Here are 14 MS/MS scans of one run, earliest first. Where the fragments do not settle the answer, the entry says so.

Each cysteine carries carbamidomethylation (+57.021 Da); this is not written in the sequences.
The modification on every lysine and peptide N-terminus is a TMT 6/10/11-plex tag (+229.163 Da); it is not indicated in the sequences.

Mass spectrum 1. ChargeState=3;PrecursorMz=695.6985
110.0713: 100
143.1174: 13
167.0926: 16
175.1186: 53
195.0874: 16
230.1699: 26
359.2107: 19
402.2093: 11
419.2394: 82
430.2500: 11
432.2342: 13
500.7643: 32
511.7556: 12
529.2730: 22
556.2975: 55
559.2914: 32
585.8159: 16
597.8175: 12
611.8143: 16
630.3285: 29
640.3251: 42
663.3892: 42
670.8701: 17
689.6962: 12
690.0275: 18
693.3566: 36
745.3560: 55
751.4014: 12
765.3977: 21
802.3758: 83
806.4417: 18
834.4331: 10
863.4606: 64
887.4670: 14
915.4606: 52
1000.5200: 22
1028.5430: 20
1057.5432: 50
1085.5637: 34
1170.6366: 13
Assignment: EAEAN[+0.9840]GILGHGLHHPFR (almost certain, 99%)
PTMs: deamidation on N5 | Formula: C90[13C]4H142N27[15N]O26 | Share of listed intensity explained: 91%
Interpreted peaks: 175.1186 -> y1, 419.2394 -> y3, 556.2975 -> y4, 693.3566 -> y5, 806.4417 -> y6, 863.4606 -> y7, 432.2342 -> y7++, 1000.5200 -> y8, 500.7643 -> y8++, 1057.5432 -> y9, 529.2730 -> y9++, 585.8159 -> y10++, 670.8701 -> y12++, 359.2107 -> b1, 430.2500 -> b2, 559.2914 -> b3, 630.3285 -> b4, 745.3560 -> b5, 802.3758 -> b6, 915.4606 -> b7, 1028.5430 -> b8, 1085.5637 -> b9, 611.8143 -> b10++, 640.3251 -> b11++, 765.3977 -> b13++, 402.2093 -> y3-NH3, 887.4670 -> a7, 689.6962 -> parent-H2O+++, 690.0275 -> parent-NH3+++, 167.0926 -> int GH-CO, 195.0874 -> int GH, 110.0713 -> immonium H, 230.1699 -> intact tag

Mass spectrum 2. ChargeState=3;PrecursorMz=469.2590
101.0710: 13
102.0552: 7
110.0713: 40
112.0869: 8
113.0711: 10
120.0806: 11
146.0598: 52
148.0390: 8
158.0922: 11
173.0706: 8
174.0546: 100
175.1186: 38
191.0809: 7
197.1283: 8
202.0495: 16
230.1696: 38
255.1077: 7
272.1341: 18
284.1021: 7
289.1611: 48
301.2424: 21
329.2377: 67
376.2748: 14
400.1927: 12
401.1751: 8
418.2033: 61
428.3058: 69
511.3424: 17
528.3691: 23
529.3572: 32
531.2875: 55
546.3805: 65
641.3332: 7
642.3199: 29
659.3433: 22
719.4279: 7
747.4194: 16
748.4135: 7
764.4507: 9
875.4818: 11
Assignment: VVTW[+31.9898]QLENR (highly likely, 90%)
PTMs: dioxidation on W4 | Formula: C59[13C]4H101N16[15N]O19 | Share of listed intensity explained: 61%
Interpreted peaks: 175.1186 -> y1, 289.1611 -> y2, 418.2033 -> y3, 531.2875 -> y4, 659.3433 -> y5, 329.2377 -> b1, 428.3058 -> b2, 529.3572 -> b3, 747.4194 -> b4, 875.4818 -> b5, 158.0922 -> y1-NH3, 272.1341 -> y2-NH3, 400.1927 -> y3-H2O, 401.1751 -> y3-NH3, 641.3332 -> y5-H2O, 642.3199 -> y5-NH3, 511.3424 -> b3-H2O, 301.2424 -> a1, 719.4279 -> a4, 101.0710 -> immonium Q, 102.0552 -> immonium E, 112.0869 -> immonium R-NH3, 230.1696 -> intact tag

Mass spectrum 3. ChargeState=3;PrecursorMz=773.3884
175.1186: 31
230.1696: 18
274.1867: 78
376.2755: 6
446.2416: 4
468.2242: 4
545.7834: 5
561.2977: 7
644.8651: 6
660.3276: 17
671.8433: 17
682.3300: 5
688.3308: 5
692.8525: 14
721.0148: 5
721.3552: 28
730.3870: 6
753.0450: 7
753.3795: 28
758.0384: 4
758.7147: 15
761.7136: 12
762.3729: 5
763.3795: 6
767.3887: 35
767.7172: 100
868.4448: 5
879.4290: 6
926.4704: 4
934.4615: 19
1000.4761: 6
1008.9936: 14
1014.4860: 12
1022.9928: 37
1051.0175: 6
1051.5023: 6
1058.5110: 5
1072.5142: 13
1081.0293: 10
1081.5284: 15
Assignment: SEGVQLSFERPFETGEVR, carrying a sodium ion in place of a proton (+21.982 Da) at an undetermined site (about even, 40%)
Interpreted peaks: 175.1186 -> y1, 274.1867 -> y2, 561.2977 -> y5, 934.4615 -> y8, 545.7834 -> y9++, 446.2416 -> b2, 730.3870 -> b5, 692.8525 -> b10++, 879.4290 -> b13++, 1022.9928 -> b16++, 1072.5142 -> b17++, 1014.4860 -> b16-NH3++, 767.3887 -> parent-H2O+++, 767.7172 -> parent-NH3+++, 230.1696 -> intact tag

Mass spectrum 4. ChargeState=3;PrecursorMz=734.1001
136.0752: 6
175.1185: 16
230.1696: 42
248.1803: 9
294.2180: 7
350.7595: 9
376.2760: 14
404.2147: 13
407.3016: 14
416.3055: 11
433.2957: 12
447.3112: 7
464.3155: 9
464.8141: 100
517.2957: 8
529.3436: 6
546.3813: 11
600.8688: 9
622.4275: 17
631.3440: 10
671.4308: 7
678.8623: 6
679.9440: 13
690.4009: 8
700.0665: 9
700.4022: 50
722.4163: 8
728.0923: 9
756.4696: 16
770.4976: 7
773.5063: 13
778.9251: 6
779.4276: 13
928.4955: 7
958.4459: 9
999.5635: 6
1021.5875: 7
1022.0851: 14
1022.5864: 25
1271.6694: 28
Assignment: KLLDSGQAGDNIGALIR at M+1 (almost certain, 99%)
PTMs: only the fixed ones | Formula: C90[13C]8H169N25[15N]2O29 | Share of listed intensity explained: 48%
Interpreted peaks: 175.1185 -> y1, 529.3436 -> y5, 756.4696 -> y7, 999.5635 -> y10, 1271.6694 -> y13, 294.2180 -> b1++, 350.7595 -> b2++, 407.3016 -> b3++, 464.8141 -> b4++, 600.8688 -> b7++, 722.4163 -> b10++, 779.4276 -> b11++, 728.0923 -> parent-NH3+++, 230.1696 -> intact tag

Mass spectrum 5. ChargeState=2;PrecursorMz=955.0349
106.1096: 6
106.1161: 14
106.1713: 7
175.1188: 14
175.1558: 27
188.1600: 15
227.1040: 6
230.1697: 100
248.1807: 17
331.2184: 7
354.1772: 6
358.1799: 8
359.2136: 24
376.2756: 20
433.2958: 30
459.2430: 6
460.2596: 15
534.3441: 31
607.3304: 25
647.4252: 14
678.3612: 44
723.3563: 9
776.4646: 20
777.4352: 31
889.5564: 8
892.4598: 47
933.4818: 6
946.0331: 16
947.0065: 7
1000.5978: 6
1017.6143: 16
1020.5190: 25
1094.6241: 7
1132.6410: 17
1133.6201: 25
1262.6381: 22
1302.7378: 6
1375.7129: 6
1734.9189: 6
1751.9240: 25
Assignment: no reliable match

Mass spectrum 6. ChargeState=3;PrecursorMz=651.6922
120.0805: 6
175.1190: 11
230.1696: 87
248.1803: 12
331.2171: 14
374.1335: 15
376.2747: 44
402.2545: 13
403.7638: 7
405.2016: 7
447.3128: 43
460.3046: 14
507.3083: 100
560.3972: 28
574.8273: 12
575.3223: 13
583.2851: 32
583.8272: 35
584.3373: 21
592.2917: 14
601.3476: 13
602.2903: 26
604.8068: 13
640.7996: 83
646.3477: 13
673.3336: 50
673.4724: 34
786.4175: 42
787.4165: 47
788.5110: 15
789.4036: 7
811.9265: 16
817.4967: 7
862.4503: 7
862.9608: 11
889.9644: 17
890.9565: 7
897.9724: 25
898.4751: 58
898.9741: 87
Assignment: TAAQADQLDDILAK plus a sodium ion in place of a proton (+21.982 Da), site not determined (highly likely, 90%)
Interpreted peaks: 376.2747 -> y1, 447.3128 -> y2, 560.3972 -> y3, 673.4724 -> y4, 788.5110 -> y5, 583.8272 -> y8++, 811.9265 -> y13++, 331.2171 -> b1, 402.2545 -> b2, 601.3476 -> b4, 787.4165 -> b6, 574.8273 -> y8-H2O++, 575.3223 -> y8-NH3++, 230.1696 -> intact tag

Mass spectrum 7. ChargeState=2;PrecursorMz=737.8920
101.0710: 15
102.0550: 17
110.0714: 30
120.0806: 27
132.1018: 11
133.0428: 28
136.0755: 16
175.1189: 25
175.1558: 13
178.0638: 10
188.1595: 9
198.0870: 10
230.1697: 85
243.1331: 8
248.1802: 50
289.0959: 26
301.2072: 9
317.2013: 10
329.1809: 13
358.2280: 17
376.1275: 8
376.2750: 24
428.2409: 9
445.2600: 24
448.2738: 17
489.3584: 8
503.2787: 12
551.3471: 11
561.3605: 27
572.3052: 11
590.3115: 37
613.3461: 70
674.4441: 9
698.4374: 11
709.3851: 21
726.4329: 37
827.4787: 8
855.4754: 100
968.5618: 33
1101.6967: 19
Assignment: QSPALEICQSL (almost certain, 99%)
PTMs: only the fixed ones | Formula: C60[13C]4H108N15[15N]O21S | Share of listed intensity explained: 51% | Cleavage: one end was not made by the enzyme
Interpreted peaks: 132.1018 -> y1, 358.2280 -> b1, 445.2600 -> b2, 613.3461 -> b4, 726.4329 -> b5, 855.4754 -> b6, 968.5618 -> b7, 329.1809 -> y3-H2O, 698.4374 -> a5, 827.4787 -> a6, 376.1275 -> int CQS, 101.0710 -> immonium Q, 102.0550 -> immonium E, 133.0428 -> immonium C(cam), 230.1697 -> intact tag

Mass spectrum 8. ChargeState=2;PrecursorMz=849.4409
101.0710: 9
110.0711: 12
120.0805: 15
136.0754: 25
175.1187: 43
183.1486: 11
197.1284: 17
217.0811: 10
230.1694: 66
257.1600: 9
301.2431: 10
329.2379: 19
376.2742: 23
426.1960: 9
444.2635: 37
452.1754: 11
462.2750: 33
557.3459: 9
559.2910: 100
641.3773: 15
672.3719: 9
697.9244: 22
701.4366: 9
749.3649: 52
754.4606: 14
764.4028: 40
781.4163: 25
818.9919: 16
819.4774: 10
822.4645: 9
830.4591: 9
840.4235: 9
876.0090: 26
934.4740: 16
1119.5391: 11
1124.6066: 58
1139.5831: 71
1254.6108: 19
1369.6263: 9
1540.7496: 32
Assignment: VDN[+0.9840]LFDNAYAVAR (almost certain, 99%)
PTMs: deamidation on N3 | Formula: C73[13C]4H117N18[15N]O24 | Share of listed intensity explained: 53%
Interpreted peaks: 175.1187 -> y1, 764.4028 -> y7, 1139.5831 -> y10, 1254.6108 -> y11, 1369.6263 -> y12, 329.2379 -> b1, 444.2635 -> b2, 559.2910 -> b3, 672.3719 -> b4, 934.4740 -> b6, 1119.5391 -> b8, 301.2431 -> a1, 840.4235 -> parent-H2O++, 120.0805 -> immonium F, 136.0754 -> immonium Y, 230.1694 -> intact tag

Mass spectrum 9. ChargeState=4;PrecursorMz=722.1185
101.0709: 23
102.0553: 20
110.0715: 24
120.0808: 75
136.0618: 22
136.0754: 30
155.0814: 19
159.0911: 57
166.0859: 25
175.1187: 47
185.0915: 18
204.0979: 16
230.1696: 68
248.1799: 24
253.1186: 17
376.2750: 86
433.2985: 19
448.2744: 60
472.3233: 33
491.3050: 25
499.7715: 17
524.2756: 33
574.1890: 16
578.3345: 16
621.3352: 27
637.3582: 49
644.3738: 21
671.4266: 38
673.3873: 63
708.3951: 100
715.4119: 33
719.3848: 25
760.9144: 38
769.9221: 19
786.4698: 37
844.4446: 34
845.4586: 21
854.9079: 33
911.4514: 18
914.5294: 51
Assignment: YMLAPGTTLSVEDGQQVEAGDILAR and a sodium ion in place of a proton (+21.982 Da), position not fixed by the fragments (about even, 40%)
Interpreted peaks: 175.1187 -> y1, 472.3233 -> y4, 644.3738 -> y6, 715.4119 -> y7, 844.4446 -> y8, 854.9079 -> y16++, 911.4514 -> y17++, 524.2756 -> b2, 637.3582 -> b3, 708.3951 -> b4, 101.0709 -> immonium Q, 102.0553 -> immonium E, 136.0754 -> immonium Y, 230.1696 -> intact tag

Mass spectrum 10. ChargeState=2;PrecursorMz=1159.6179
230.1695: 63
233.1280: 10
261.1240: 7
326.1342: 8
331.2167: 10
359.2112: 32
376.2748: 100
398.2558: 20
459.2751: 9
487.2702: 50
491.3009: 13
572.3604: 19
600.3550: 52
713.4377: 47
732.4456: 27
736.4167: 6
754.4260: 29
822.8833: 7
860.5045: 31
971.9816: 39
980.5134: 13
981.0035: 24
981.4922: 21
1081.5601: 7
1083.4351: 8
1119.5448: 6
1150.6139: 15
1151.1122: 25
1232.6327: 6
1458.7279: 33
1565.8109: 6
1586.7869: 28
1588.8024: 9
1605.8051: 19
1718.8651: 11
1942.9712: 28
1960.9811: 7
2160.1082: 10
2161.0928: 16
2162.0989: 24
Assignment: EQIIFPEISYDQIDK plus a sodium ion in place of a proton (+21.982 Da), site not determined (highly likely, 90%)
Interpreted peaks: 376.2748 -> y1, 491.3009 -> y2, 732.4456 -> y4, 1119.5448 -> y7, 1232.6327 -> y8, 1458.7279 -> y10, 1605.8051 -> y11, 1718.8651 -> y12, 980.5134 -> y14++, 359.2112 -> b1, 487.2702 -> b2, 600.3550 -> b3, 713.4377 -> b4, 860.5045 -> b5, 1586.7869 -> b11, 1942.9712 -> b14, 331.2167 -> a1, 459.2751 -> a2, 572.3604 -> a3, 1150.6139 -> parent-H2O++, 1151.1122 -> parent-NH3++, 230.1695 -> intact tag

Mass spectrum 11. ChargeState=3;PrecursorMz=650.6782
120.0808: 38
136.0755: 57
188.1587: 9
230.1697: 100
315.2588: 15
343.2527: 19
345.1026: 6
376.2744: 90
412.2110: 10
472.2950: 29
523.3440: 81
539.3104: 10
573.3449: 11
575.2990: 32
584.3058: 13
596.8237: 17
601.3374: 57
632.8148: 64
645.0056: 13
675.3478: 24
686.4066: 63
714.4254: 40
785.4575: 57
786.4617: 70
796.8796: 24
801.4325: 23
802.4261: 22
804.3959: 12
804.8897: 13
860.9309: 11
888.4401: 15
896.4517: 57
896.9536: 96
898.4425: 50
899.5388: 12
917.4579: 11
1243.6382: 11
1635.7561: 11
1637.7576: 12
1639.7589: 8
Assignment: LEELALNDDYFK with a sodium ion in place of a proton (+21.982 Da); the site is not settled (highly likely, 90%)
Interpreted peaks: 376.2744 -> y1, 523.3440 -> y2, 686.4066 -> y3, 801.4325 -> y4, 675.3478 -> y9++, 804.3959 -> y11++, 343.2527 -> b1, 472.2950 -> b2, 601.3374 -> b3, 714.4254 -> b4, 785.4575 -> b5, 315.2588 -> a1, 573.3449 -> a3, 645.0056 -> parent-NH3+++, 120.0808 -> immonium F, 136.0755 -> immonium Y, 230.1697 -> intact tag

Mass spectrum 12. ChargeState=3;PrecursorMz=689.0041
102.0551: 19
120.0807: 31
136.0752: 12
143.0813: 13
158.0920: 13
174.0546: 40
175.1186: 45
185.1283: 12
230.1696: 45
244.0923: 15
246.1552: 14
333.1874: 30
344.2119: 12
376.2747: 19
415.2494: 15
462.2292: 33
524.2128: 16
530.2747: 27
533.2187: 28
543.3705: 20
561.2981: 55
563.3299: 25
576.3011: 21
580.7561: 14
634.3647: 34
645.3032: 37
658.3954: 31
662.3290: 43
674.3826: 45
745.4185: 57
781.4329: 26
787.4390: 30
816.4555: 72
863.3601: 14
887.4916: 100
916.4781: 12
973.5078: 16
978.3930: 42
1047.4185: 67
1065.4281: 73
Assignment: NADDW[+31.9898]DSIAAALVESAR (highly likely, 90%)
PTMs: dioxidation on W5 | Formula: C84[13C]4H138N23[15N]O33 | Share of listed intensity explained: 65%
Interpreted peaks: 175.1186 -> y1, 246.1552 -> y2, 333.1874 -> y3, 462.2292 -> y4, 561.2981 -> y5, 674.3826 -> y6, 745.4185 -> y7, 816.4555 -> y8, 887.4916 -> y9, 344.2119 -> b1, 415.2494 -> b2, 530.2747 -> b3, 645.3032 -> b4, 978.3930 -> b6, 1065.4281 -> b7, 158.0920 -> y1-NH3, 1047.4185 -> b7-H2O, 143.0813 -> int AA, 185.1283 -> int IA, 102.0551 -> immonium E, 230.1696 -> intact tag

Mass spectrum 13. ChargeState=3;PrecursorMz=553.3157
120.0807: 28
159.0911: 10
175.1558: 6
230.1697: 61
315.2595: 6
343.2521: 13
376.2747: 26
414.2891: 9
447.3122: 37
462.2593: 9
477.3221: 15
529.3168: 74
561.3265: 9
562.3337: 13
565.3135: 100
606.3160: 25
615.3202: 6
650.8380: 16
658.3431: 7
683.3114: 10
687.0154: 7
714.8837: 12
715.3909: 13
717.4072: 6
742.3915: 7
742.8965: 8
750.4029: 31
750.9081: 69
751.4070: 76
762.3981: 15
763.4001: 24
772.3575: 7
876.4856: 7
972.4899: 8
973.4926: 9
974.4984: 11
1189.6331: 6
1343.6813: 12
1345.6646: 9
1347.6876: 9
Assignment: LADWLVFDAK with a sodium ion in place of a proton (+21.982 Da) (unlocalised) (highly likely, 90%)
Interpreted peaks: 376.2747 -> y1, 447.3122 -> y2, 565.3135 -> y7++, 658.3431 -> y9++, 343.2521 -> b1, 414.2891 -> b2, 529.3168 -> b3, 715.3909 -> b4, 315.2595 -> a1, 120.0807 -> immonium F, 159.0911 -> immonium W, 230.1697 -> intact tag

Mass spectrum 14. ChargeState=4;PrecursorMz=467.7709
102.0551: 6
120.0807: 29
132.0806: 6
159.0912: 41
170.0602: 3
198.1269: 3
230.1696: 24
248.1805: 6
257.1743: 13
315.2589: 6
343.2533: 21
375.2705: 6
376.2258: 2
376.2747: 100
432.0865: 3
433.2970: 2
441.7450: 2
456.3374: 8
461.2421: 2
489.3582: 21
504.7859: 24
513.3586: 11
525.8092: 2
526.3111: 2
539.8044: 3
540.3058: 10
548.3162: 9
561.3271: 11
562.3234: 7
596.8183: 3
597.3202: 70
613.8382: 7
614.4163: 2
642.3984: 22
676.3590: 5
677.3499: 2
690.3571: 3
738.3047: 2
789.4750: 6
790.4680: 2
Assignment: IIGEFAPVDWIK plus a sodium ion in place of a proton (+21.982 Da), site not determined (highly likely, 90%)
Interpreted peaks: 376.2747 -> y1, 489.3582 -> y2, 504.7859 -> y6++, 540.3058 -> y7++, 613.8382 -> y8++, 343.2533 -> b1, 456.3374 -> b2, 513.3586 -> b3, 642.3984 -> b4, 789.4750 -> b5, 315.2589 -> a1, 102.0551 -> immonium E, 120.0807 -> immonium F, 159.0912 -> immonium W, 230.1696 -> intact tag

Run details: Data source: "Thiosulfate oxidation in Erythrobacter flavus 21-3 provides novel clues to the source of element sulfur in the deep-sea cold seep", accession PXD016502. Sample source (organism): Qipengyuania flava. The study asks how the cold-seep bacterium Erythrobacter flavus 21-3, which lacks the Sox complex, oxidises thiosulfate and makes zero-valent sulfur. TMT proteomics compared cells grown in 2216E medium with or without 40 mM thiosulfate, harvested at 18 h and 36 h, in three biological replicates. Candidate genes were then tested with knockout mutants. Sample conditions: strain: 21-3; genome: CP032228; material: cells; genotype: wild type; medium: 2216E marine broth in artificial seawater. Protein digestion was performed with trypsin. Acquisition details: instrument Q Exactive Plus, fragmentation HCD.